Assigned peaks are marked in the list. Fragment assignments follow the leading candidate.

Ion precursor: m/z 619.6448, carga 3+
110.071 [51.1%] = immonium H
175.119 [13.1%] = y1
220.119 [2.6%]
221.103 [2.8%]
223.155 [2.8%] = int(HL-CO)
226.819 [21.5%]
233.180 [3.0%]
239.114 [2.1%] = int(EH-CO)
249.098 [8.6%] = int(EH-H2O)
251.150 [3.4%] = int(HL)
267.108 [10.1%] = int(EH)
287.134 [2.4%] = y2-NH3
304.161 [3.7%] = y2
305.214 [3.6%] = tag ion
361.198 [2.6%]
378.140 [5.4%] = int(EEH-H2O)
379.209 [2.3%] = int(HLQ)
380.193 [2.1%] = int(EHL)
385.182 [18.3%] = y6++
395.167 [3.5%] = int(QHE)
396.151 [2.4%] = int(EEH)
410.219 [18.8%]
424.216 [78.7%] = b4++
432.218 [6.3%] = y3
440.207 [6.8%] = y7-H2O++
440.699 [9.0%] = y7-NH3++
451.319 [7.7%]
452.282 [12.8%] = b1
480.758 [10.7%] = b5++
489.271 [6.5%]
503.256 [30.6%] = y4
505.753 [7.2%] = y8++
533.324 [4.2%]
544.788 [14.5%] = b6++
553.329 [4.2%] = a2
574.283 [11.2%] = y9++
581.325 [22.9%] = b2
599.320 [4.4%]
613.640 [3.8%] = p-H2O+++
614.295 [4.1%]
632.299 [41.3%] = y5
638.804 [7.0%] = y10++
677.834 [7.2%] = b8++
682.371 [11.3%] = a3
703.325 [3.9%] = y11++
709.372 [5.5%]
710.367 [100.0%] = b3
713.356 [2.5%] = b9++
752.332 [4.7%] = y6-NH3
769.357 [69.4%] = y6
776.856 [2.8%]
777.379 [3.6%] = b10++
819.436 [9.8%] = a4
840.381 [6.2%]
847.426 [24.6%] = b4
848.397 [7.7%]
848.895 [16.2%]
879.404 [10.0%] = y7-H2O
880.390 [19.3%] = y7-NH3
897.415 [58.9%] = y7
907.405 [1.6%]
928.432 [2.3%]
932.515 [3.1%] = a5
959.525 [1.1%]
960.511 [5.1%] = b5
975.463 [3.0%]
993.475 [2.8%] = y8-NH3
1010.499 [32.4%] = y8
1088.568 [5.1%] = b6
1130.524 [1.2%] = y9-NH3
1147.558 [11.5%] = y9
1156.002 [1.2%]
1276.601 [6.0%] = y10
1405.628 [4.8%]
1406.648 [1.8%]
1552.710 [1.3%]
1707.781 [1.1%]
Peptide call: [TMTpro]-FEEHLQHEAQER (prob. 0.99)
Mods: a TMTpro tag on the N-terminus
Calculated mass: 1855.9138 Da
Precursor mass error: -0.6 ppm
Share of listed intensity explained: 85%
Bonds covered: 11 of 11
Precursor neutral mass: 1855.913 Da

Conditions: Enzyme: trypsin. Spectra were acquired on Orbitrap Fusion Lumos.